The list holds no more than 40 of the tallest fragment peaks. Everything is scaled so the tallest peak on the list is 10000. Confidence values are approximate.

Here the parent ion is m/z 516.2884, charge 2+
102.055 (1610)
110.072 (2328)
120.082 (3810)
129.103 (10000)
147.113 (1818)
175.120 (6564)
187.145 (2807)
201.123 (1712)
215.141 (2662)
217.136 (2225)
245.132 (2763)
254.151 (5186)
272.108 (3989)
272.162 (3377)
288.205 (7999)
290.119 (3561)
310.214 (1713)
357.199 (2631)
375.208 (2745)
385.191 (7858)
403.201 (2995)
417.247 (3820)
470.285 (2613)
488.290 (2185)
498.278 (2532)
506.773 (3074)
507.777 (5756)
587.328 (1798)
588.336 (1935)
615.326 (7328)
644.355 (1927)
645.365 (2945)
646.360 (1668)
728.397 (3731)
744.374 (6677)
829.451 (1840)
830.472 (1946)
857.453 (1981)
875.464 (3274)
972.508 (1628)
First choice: RFPVDELR (99%)
Mods: none
Chemical formula: C46H74N14O13
Calculated monoisotopic mass: 1030.5560 Da
Precursor error: +6.1 ppm
Cleavages seen: 5 of 7
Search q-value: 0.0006
From protein: Aspartate-semialdehyde dehydrogenase (asd, A0A8S0WH87)
Organism: Acididesulfobacillus acetoxydans
Neutral mass: 1030.562 Da
Annotated peaks:
175.120 y(1) +R
288.205 y(2) +L
417.247 y(3) +E
728.397 y(6) +PVD
875.464 y(7) +F
615.326 b(5)
744.374 b(6) +E
857.453 b(7) +L
507.777 prec-17^2
102.055 Imm-E
120.082 Imm-F

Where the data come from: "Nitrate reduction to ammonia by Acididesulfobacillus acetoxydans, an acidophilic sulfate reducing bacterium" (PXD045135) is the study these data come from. The origin of the sample is Acididesulfobacillus acetoxydans. For digestion, trypsin was used. Fragmentation was carried out by HCD, with Orbitrap Exploris 480 as the instrument.